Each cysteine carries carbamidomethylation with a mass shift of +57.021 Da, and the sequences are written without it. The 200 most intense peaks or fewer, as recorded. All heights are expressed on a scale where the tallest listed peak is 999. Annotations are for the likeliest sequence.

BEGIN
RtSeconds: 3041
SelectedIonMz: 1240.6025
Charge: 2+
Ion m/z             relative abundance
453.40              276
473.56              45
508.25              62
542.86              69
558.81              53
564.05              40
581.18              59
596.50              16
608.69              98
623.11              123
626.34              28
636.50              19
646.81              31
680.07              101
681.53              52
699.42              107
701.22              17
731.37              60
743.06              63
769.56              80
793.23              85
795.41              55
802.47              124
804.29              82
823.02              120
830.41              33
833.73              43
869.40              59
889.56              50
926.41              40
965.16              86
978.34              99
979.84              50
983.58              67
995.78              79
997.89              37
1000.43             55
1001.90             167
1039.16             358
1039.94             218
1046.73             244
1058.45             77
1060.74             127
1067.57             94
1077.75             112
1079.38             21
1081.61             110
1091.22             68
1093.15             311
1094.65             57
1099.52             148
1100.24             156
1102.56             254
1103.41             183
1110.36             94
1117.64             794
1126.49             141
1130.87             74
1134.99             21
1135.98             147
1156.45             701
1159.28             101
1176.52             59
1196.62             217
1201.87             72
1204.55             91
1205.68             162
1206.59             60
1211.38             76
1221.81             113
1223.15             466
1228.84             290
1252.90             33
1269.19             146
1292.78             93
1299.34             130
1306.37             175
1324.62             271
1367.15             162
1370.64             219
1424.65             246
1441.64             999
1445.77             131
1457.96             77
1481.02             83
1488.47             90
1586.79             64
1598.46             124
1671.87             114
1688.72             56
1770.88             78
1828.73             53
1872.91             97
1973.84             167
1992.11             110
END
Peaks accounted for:
m/z 1110.36: y10
m/z 1211.38: y11
m/z 1324.62: y12
m/z 701.22: b7
m/z 1000.43: b10
m/z 1156.45: b12
m/z 1370.64: b14
m/z 1441.64: b15
m/z 1828.73: b19
m/z 1973.84: y19-H2O
m/z 1424.65: b15-NH3
Ranked matches:
* STSNVDPLADGVLTAGTNDM[Oxidation]YLPL (0.65)

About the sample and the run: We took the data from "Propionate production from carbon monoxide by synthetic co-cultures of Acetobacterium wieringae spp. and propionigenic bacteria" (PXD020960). The study covers Acetobacterium wieringae and Anaerotignum neopropionicum DSM 3847. Experimental condition: strain: Acetobacterium wieringae strain JM + Anaerotignum neopropionicum DSM 3847; material: cell pellet; treatment: carbon monoxide with 20 mM acetate; medium: basal medium with 1 mM formate, 0.1 g/L yeast extract, 20 mM acetate, CO/N2/CO2 (50:30:20) headspace; time: day 15; extract: SDS lysate, in-gel trypsin digest; fraction: gel slice 3. Digested with trypsin. The peptide ions were fragmented by CID; the mass spectrometer was LTQ Orbitrap. Fragment m/z values are accurate only to about 0.5.